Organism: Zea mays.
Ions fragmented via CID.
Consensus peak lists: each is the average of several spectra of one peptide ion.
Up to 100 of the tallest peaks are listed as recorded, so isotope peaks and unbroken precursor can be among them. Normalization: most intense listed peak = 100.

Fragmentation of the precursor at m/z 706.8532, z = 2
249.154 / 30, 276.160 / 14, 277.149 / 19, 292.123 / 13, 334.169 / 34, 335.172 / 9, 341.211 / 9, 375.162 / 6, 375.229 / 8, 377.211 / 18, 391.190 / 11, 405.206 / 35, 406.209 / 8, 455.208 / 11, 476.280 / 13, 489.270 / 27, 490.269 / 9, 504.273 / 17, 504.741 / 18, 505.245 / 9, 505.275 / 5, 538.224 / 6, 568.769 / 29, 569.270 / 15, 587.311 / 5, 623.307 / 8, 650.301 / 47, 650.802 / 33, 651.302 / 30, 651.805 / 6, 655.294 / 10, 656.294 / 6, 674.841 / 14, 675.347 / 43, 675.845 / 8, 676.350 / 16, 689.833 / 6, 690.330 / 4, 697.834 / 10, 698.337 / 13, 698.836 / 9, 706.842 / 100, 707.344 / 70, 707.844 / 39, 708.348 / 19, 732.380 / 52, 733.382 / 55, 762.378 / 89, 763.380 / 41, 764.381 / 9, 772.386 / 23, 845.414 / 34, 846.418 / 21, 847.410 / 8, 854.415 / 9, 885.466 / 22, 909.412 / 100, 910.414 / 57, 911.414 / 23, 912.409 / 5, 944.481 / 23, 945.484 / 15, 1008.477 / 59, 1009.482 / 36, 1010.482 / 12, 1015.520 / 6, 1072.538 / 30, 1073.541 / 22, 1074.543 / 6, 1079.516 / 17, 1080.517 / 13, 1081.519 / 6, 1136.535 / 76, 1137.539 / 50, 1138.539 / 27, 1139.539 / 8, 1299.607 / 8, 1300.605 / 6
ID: LYGAVM(+15.99)SWNVTR (0.99)
Modified residues: oxidation on M6
Molecular formula: C63H97N17O18S
Matched intensity: 88%
Bond coverage: 10 of 11
Peak identities: 249.15 a2, 276.16 y2, 277.15 b2, 292.12 internal-YGA, 334.17 b3, 335.17 b3 iso1, 375.16 internal-GAVM(+15.99), 375.23 y3, 377.21 a4, 391.19 internal-YGAV, 405.21 b4, 406.21 b4 iso1, 455.21 y7^2, 476.28 a5, 489.27 y4, 490.27 y4 iso1, 504.27 b5, 504.74 y8^2, 505.25 y8^2 iso1, 505.28 b5 iso1, 568.77 y10^2, 569.27 y10^2 iso1, 587.31 b6-CH4SO, 650.30 y11^2, 650.80 y11^2 iso1, 651.30 y11^2 iso2, 651.81 y11^2 iso3, 674.84 precursor-CH4SO^2, 675.35 y5, 676.35 y5 iso1, 697.83 precursor-H2O^2, 698.34 precursor-NH3^2, 698.84 precursor-NH3^2 iso1, 706.84 precursor^2, 707.34 precursor^2 iso1, 707.84 precursor^2 iso2, 708.35 precursor^2 iso3, 762.38 y6, 763.38 y6 iso1, 764.38 y6 iso2, 845.41 y7-CH4SO, 846.42 y7-CH4SO iso1, 847.41 y7-CH4SO iso2, 909.41 y7, 910.41 y7 iso1, 911.41 y7 iso2, 912.41 y7 iso3, 944.48 y8-CH4SO, 945.48 y8-CH4SO iso1, 1008.48 y8, 1009.48 y8 iso1, 1010.48 y8 iso2, 1015.52 y9-CH4SO, 1072.54 y10-CH4SO, 1073.54 y10-CH4SO iso1, 1074.54 y10-CH4SO iso2, 1079.52 y9, 1080.52 y9 iso1, 1081.52 y9 iso2, 1136.54 y10, 1137.54 y10 iso1, 1138.54 y10 iso2, 1139.54 y10 iso3, 1299.61 y11, 1300.61 y11 iso1